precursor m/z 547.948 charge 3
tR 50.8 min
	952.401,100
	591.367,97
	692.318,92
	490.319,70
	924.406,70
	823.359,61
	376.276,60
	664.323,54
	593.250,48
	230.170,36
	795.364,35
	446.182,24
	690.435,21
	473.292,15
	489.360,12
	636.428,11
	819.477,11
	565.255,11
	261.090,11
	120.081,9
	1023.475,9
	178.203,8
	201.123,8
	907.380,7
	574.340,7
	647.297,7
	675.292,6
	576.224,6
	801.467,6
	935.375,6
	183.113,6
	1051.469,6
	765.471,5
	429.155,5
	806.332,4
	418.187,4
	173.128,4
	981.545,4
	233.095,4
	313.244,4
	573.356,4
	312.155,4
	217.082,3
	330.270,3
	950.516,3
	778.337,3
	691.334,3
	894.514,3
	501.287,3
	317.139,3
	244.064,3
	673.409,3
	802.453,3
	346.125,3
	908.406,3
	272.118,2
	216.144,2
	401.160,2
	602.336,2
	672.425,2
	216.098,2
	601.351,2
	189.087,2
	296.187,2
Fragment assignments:
- 120.081: Imm-F
- 173.128: VT-CO internal
- 183.113: VT-H2O internal
- 201.123: VT internal
- 216.098: TN internal
- 230.170: cleaved tag
- 233.095: ME-CO internal
- 261.090: ME internal
- 296.187: y3++
- 317.139: b2
- 376.276: y1
- 418.187: a3
- 429.155: b3-NH3
- 446.182: b3
- 473.292: y2-NH3
- 490.319: y2
- 565.255: a4
- 573.356: y3-H2O
- 574.340: y3-NH3
- 576.224: b4-NH3
- 591.367: y3
- 593.250: b4
- 664.323: a5
- 672.425: y4-H2O
- 673.409: y4-NH3
- 675.292: b5-NH3
- 690.435: y4
- 692.318: b5
- 795.364: a6
- 801.467: y5-H2O
- 802.453: y5-NH3
- 806.332: b6-NH3
- 819.477: y5
- 823.359: b6
- 924.406: a7
- 935.375: b7-NH3
- 950.516: y6
- 952.401: b7
- 1023.475: a8
- 1051.469: b8
Top candidate: RC(cam)EFVMEVTNK(tmt) [99%]
Mods: carbamidomethylation on C2 and a TMT 6/10/11-plex tag on K11 | Share of listed intensity explained: 90% | Bond coverage: 9 of 10 | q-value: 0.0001 | Taxon: Mus musculus | Neutral mass: 1640.822 Da | Order not shown by the fragments: R1-C2

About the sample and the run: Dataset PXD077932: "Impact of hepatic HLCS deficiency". The sample originates from Mus musculus. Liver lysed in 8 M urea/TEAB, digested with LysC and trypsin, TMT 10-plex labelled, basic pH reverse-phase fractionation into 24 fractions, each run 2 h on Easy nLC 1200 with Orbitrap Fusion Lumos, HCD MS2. Sample details: run type: fraction series; material: liver; genotype: Hlcs floxed; time: 24 h fasted; tmt mix: eGFP-injected control and iCre-injected Hlcs liver knockout; fraction: 18. Peptides were produced with trypsin as the protease. The peptide ions were fragmented by HCD; the mass spectrometer was Orbitrap Fusion Lumos.